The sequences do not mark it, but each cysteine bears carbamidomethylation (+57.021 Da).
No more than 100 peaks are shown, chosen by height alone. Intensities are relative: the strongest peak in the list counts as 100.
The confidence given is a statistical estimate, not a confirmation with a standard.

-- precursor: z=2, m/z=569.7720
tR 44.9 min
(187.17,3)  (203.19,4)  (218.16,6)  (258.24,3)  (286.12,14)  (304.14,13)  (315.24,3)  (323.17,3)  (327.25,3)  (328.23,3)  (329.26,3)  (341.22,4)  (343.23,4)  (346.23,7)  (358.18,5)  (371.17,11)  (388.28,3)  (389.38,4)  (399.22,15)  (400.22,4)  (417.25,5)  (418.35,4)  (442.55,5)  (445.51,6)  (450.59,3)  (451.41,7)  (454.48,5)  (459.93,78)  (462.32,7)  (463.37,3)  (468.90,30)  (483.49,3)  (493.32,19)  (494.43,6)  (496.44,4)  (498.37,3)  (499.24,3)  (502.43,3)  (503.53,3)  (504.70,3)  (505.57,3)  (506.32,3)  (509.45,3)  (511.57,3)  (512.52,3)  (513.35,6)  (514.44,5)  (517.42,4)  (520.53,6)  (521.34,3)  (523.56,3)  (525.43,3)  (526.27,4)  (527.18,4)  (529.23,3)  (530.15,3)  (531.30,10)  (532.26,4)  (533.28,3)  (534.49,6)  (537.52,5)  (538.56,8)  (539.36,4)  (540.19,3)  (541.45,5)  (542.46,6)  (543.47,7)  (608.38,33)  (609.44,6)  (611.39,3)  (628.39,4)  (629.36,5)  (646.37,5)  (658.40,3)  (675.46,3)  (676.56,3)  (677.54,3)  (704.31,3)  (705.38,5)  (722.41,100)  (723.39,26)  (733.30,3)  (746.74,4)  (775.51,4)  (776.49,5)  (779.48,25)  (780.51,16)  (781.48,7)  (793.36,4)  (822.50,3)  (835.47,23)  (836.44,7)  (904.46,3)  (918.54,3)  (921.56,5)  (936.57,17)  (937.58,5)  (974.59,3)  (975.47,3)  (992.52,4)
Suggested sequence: SDTLNDFQAK, 99%
Share of listed intensity explained: 60%; Cleavages seen: 8 of 9; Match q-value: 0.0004; Protein match: 5'-nucleotidase (ushA, Q5ZZQ6); Neutral mass: 1137.529 Da
Marked peaks:
b2: 203.19
y2: 218.16
b3-18: 286.12
b3: 304.14
y3-17: 329.26
y3: 346.23
b4-18: 399.22
b4-18 isotope: 400.22
b4: 417.25
y8-18(2+): 459.93
y8(2+): 468.90
y4: 493.32
y4 isotope: 494.43
b5-18: 513.35
b5: 531.30
b5 isotope: 532.26
y5: 608.38
y5 isotope: 609.44
b6-18: 628.39
b6: 646.37
y6-17: 705.38
y6: 722.41
y6 isotope: 723.39
b7: 793.36
y7: 835.47
y7 isotope: 836.44
b8-17: 904.46
y8-18: 918.54
y8: 936.57
y8 isotope: 937.58
b9: 992.52

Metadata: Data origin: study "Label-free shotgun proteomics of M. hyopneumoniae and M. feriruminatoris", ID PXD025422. The study covers Mesomycoplasma hyopneumoniae 232 and Mycoplasma feriruminatoris. Sample conditions: strain: 232; material: cells; medium: Hayflick medium without glucose with 0.5% sodium pyruvate; time: 48 h growth. Digestion of the proteins employed trypsin. Fragmentation was carried out by CID, with LTQ Orbitrap Velos as the instrument. MS2 resolution: low (0.5 m/z tolerance).